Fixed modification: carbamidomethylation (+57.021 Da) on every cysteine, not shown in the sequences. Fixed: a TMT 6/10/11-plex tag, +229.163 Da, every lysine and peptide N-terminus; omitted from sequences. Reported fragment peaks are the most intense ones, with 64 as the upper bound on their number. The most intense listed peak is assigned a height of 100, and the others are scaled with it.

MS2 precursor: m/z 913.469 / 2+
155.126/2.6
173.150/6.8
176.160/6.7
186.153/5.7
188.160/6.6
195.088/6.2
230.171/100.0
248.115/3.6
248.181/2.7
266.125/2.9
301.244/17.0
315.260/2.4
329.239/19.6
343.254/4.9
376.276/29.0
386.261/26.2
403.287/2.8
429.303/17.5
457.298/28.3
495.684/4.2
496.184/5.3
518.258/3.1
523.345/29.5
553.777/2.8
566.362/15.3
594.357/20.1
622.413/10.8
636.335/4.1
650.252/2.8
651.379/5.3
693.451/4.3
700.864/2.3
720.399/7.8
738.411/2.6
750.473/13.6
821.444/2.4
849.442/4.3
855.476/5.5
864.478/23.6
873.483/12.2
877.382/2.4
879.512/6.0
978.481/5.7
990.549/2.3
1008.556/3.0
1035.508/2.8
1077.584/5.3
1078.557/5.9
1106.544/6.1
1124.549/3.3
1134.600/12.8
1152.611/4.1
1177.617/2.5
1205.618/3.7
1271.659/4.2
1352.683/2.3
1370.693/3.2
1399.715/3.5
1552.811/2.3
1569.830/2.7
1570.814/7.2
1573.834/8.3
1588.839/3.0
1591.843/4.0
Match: VGAHGS(ph)EEGAVFK (high)
Formula: C72[13C]8H127N18[15N]2O26P
Backbone bonds with an ion: 12 of 12
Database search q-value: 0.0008
Source protein: Cytoskeleton-associated protein 4 (Ckap4, Q8BMK4)
Position in protein: 362-374
Species: Mus musculus
Measured neutral mass: 1824.923 Da
Residues the ladder does not order: none
Peak identities: int. HG (195.09); intact tag (230.17); int. GAH (266.13); a1 (301.24); b1 (329.24); y1 (376.28); b2 (386.26); a3 (429.30); b3 (457.30); b9-H3PO4^2+ (518.26); y2 (523.35); b10-H3PO4^2+ (553.78); a4 (566.36); b4 (594.36); y3 (622.41); y10-H3PO4^2+ (636.34); b5 (651.38); y4 (693.45); b6-H3PO4 (720.40); y5 (750.47); b7-H3PO4 (849.44); p-H3PO4^2+ (864.48); y6 (879.51); b8-H3PO4 (978.48); y7-H2O (990.55); y7 (1008.56); b9-H3PO4 (1035.51); y8-H3PO4 (1077.58); b10-H3PO4 (1106.54); y9-H3PO4 (1134.60); b11-H3PO4 (1205.62); y10-H3PO4 (1271.66); b12-H3PO4 (1352.68); y12-H3PO4 (1399.72)

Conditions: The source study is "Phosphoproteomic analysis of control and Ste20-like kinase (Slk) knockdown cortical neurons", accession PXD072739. Material from Mus musculus was analysed. Sample details: material: cultured cortical neurons; time: 14-15 days in vitro; medium: Basal Medium Eagle with B-27, FBS, glucose, L-glutamine; extract: phosphopeptide enrichment; mixed conditions: control vector (channels 126-128C) and Slk knockdown shRNA (channels 129N-131). Proteins were subjected to digestion with trypsin. For these measurements the instrument was Q Exactive and fragmentation was done by HCD.